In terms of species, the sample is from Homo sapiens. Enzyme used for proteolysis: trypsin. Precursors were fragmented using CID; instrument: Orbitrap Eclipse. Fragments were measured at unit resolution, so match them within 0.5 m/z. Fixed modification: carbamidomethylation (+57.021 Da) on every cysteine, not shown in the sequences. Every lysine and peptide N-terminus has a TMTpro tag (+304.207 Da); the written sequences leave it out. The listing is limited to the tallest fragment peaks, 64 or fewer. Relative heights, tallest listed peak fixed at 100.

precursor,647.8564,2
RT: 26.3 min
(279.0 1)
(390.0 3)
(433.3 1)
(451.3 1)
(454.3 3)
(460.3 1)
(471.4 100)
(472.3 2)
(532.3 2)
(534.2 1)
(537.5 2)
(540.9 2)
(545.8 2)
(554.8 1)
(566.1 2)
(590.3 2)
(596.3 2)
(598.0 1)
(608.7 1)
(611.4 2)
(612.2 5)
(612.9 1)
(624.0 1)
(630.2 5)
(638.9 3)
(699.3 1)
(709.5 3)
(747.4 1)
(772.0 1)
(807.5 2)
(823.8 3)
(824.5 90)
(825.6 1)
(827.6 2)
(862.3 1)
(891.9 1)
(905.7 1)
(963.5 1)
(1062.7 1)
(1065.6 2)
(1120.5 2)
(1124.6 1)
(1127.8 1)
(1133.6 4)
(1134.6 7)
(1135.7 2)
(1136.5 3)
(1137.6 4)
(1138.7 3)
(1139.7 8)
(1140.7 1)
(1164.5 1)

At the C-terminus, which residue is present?
It is arginine (R).

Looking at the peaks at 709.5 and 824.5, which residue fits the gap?
Peak-to-peak difference 115.0; matches aspartate (D), residue mass 115.0.

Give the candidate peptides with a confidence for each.
QYLDPAQR [0.99]

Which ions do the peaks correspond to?
454.3 = y4-NH3; 471.4 = y4; 472.3 = y4 isotope; 638.9 = p-H2O^2; 709.5 = b3; 824.5 = b4; 825.6 = b4 isotope; 1120.5 = b7